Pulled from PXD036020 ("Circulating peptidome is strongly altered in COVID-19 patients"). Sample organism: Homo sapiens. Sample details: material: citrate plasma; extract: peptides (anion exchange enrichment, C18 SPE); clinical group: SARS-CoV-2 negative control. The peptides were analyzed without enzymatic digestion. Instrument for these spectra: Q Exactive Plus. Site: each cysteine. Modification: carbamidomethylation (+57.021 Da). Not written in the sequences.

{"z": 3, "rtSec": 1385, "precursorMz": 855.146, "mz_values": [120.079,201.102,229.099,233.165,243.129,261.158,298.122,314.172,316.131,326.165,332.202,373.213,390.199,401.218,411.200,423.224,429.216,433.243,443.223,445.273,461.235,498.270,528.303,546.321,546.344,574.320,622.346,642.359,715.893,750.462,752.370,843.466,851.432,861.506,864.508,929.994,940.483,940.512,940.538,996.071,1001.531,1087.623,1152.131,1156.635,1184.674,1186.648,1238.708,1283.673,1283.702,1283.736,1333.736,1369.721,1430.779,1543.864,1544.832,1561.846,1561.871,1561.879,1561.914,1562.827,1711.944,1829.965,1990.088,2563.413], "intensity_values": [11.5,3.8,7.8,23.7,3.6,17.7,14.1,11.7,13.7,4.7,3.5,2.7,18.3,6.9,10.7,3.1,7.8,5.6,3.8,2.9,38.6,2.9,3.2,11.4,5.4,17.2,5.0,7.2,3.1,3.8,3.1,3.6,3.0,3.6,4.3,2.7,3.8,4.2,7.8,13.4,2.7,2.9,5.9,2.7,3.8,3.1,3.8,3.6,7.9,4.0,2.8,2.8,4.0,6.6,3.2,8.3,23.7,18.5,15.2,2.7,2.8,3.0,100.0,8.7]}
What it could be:
* FLEAIPMSIPPEVKFNKPFVFL (high, 90%)
PTMs: none | Bonds covered: 8 of 21 | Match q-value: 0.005 | Source protein: Alpha-1-antitrypsin (SERPINA1, P01009) | Protein positions: 376-397 | Order not shown by the fragments: F1-L2, P6-I9, P10-E12, V13-F15, K17-L22
What each peak is:
imm F: 120.079
internal PM: 229.099
a2+: 233.165
b2+: 261.158
internal PMS-H2O: 298.122
internal LEA: 314.172
internal PMS: 316.131
b3+: 390.199
internal PPEV: 423.224
internal IPMS: 429.216
a4+: 433.243
b4-H2O+: 443.223
b4+: 461.235
b5+: 574.320
y6+: 750.462
y7+: 864.508
y19++: 1087.623
y20++: 1152.131
y10+: 1238.708
y13-H2O+: 1543.864
y13-NH3+: 1544.832
y13+: 1561.879
y17+: 1990.088
precursor+: 2563.413